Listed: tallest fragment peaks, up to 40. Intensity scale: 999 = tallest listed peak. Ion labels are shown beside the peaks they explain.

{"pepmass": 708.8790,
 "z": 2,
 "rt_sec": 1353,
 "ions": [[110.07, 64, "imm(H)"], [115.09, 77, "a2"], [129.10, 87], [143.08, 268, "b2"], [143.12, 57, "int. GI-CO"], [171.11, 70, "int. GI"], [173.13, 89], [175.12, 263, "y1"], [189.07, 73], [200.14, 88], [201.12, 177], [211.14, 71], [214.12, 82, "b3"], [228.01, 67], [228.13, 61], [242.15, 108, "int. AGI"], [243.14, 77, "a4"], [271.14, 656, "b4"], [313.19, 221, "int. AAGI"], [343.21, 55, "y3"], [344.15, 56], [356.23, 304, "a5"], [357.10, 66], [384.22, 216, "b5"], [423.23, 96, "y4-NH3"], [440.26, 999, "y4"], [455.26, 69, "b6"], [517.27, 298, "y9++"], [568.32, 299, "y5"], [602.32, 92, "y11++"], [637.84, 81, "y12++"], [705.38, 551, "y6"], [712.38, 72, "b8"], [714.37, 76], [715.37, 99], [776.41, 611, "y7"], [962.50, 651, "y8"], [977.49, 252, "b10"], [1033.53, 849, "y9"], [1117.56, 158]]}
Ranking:
* AAAGIAWAHQPPAR, probability 99%
Chemical formula: C64H97N21O16
Monoisotopic mass: 1415.7422 Da
Intensity explained: 86%
Backbone bonds with an ion: 11 of 13
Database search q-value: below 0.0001
Species: Myxococcus xanthus
Observed mass: 1415.743 Da
Order not fixed by the main ion series: P12-A13

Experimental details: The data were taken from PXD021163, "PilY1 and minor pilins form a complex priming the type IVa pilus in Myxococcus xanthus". The material is from Myxococcus xanthus DK 1622. Experimental condition: strain: DK1622 derivative. Peptides were generated by digestion with trypsin. Spectra from Q Exactive.